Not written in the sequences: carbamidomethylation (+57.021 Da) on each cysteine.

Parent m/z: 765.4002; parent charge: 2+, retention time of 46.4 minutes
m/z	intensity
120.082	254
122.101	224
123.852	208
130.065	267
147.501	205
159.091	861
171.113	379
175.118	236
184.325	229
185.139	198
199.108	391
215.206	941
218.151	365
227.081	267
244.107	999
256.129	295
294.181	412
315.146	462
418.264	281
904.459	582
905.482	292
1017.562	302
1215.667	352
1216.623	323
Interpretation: WGAPTITNDGVSIAK
Posterior probability: 90%
Mods: none; Precursor error: -1.8 ppm; Share of listed intensity explained: 53%; Bond coverage: 6 of 14; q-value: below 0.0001; Protein's organism: Mycobacterium tuberculosis; Order taken from the database: W1-G2, P4-T5, T7-V11, S12-I13, A14-K15
Fragment matches:
120.082	254	none
122.101	224	none
123.852	208	none
130.065	267	none
147.501	205	none
159.091	861	imm. W
171.113	379	internal-PT-CO
175.118	236	none
184.325	229	none
185.139	198	none
199.108	391	internal-PT
215.206	941	none
218.151	365	y2
227.081	267	none
244.107	999	b2
256.129	295	none
294.181	412	none
315.146	462	b3
418.264	281	y4
904.459	582	y9
905.482	292	none
1017.562	302	y10
1215.667	352	y12
1216.623	323	none

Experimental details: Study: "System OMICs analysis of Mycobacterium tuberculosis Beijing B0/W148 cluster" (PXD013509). Sample species: Mycobacterium tuberculosis. Experimental condition: material: cells; medium: Middlebrook 7H9 with OADC; extract: whole-cell lysate, in-gel trypsin digest. The digesting enzyme was trypsin. Acquired on Q Exactive.